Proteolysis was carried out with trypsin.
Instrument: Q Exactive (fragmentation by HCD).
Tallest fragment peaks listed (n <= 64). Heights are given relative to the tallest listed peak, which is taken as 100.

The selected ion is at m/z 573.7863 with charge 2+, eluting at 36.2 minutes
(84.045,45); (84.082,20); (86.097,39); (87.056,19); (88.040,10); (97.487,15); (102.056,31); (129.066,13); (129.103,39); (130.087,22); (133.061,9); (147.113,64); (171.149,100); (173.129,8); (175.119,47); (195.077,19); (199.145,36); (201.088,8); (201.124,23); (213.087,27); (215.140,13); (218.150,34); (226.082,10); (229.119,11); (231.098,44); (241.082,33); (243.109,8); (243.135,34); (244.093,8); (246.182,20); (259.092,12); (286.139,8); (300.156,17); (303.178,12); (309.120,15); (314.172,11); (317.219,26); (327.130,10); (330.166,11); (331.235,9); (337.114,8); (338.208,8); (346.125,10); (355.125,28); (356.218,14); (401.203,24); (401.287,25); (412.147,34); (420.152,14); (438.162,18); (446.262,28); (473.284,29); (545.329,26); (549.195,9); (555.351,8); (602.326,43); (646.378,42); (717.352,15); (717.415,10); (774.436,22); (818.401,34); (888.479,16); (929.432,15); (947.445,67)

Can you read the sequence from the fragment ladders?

From precursor m/z 573.7863 and charge 2+, the neutral mass comes to 1145.558 Da.

y series from the C-terminal end, starting value H2O + H+ (19.018):
y1 147.113: +128.095 = K
y2 246.182: +99.069 = V
y3 317.219: +71.037 = A
y4 446.262: +129.043 = E
y5 545.329: +99.067 = V
y6 646.378: +101.049 = T
y7 717.415: +71.037 = A
y8 774.436: +57.021 = G
y9 888.479: +114.043 = N
From the final y ion to the whole peptide (MH+): 258.09 = a mass that would fit E + E

So far the sequence reads <258.09>NGATVEAVK, with masses in place of the unread parts.

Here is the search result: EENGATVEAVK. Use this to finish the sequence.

258.09 Da is EE, whose residues add up to 258.085.
The peptide's calculated mass is 1145.556 Da.

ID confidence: 0.99
Ion assignments:
84.045,immonium E-H2O
84.082,immonium K-NH3
87.056,immonium N
102.056,a1
129.103,y1-H2O
130.087,y1-NH3
147.113,y1
231.098,a2
241.082,b2-H2O
243.109,int. NGA
246.182,y2
259.092,b2
300.156,int. VEA
317.219,y3
330.166,int. TVE
355.125,b3-H2O
401.203,int. ATVE
412.147,b4-H2O
446.262,y4
545.329,y5
646.378,y6
717.415,y7
774.436,y8
888.479,y9